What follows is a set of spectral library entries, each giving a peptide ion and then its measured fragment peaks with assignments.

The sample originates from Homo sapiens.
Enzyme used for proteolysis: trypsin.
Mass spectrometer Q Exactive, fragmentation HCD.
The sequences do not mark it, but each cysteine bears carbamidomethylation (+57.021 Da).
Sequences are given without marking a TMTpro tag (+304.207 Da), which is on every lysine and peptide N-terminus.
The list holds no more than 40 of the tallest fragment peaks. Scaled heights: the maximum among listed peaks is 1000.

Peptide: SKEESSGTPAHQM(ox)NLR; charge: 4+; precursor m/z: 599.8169
102.055: 120 (imm. E) | 110.072: 1000 (imm. H) | 141.102: 80 | 155.093: 56 | 158.092: 59 (y1-NH3) | 175.119: 282 (y1) | 229.129: 81 | 230.170: 89 | 266.124: 83 (internal HQ) | 305.214: 74 (intact tag)
358.185: 74 | 375.704: 189 (y6-CH4SO++) | 387.199: 57 | 388.288: 57 | 402.246: 77 (y3) | 407.703: 123 (y6++) | 412.777: 112 (b2++) | 459.749: 76 | 477.299: 185 (b3++) | 485.283: 266 (y4-CH4SO)
541.821: 150 (b4++) | 567.804: 106 | 585.337: 133 (b5++) | 596.313: 63 | 613.341: 485 (y5-CH4SO) | 619.846: 54 (b6-H2O++) | 628.852: 79 (b6++) | 657.363: 268 (b7++) | 677.340: 133 (y5) | 685.874: 83
693.890: 147 | 698.881: 142 (b8-H2O++) | 707.888: 217 (b8++) | 750.400: 338 (y6-CH4SO) | 791.932: 88 (b10++) | 814.399: 66 (y6) | 821.436: 152 (y7-CH4SO) | 918.490: 454 (y8-CH4SO) | 982.488: 62 (y8) | 1076.558: 71 (y10-CH4SO)
Reliability: confident

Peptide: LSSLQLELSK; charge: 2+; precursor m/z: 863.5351
101.071: 145 (imm. Q) | 110.072: 204 | 120.081: 284 | 136.076: 136 | 167.093: 144 | 175.119: 240 | 216.098: 140 | 230.171: 568 | 232.141: 223 | 232.177: 154
233.180: 230 | 242.150: 141 (internal LQ) | 301.203: 288 | 305.215: 608 (intact tag) | 388.289: 131 | 390.304: 481 (a1) | 418.299: 1000 (b1) | 451.321: 654 (y1) | 505.331: 367 (b2) | 538.353: 674 (y2)
574.352: 170 (b3-H2O) | 592.363: 514 (b3) | 651.437: 518 (y3) | 677.452: 250 (a4) | 687.437: 152 (b4-H2O) | 705.447: 443 (b4) | 780.480: 381 (y4) | 805.512: 153 (a5) | 833.506: 855 (b5) | 893.565: 318 (y5)
946.591: 429 (b6) | 1021.624: 189 (y6) | 1075.633: 671 (b7) | 1188.716: 234 (b8) | 1308.773: 173 (y9) | 1564.932: 124 | 1565.928: 298 | 1568.939: 139 | 1569.948: 257 | 1570.946: 292
Reliability: confident